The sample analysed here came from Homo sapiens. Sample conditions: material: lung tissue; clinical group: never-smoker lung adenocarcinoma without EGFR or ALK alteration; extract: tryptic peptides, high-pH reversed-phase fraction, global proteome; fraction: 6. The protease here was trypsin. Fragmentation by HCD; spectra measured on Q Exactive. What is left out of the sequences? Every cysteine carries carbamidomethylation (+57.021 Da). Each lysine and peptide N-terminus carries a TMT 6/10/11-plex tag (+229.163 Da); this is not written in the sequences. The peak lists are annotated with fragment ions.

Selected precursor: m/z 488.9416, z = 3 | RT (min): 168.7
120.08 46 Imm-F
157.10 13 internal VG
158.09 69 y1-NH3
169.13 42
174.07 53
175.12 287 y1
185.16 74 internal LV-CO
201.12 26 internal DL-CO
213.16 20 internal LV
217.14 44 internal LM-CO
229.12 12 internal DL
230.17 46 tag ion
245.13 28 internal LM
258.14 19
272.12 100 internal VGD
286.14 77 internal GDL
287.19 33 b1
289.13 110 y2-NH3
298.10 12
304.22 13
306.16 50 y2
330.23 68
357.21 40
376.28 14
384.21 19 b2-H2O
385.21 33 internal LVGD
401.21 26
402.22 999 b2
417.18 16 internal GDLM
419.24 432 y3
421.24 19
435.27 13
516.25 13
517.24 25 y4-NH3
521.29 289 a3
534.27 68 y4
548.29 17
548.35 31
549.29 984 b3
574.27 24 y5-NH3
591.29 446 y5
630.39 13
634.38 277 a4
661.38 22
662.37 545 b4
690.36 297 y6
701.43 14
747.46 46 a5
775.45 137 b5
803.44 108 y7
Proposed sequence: GDFILVGDLMR
Confidence: 0.99
Molecular formula: C63[13C]4H110N15[15N]O18S
Share of listed intensity explained: 93%
Cleavages seen: 10 of 10
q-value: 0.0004
Protein: DNA damage-binding protein 1 (DDB1, Q16531)
Neutral mass: 1463.803 Da
Order not shown by the fragments: none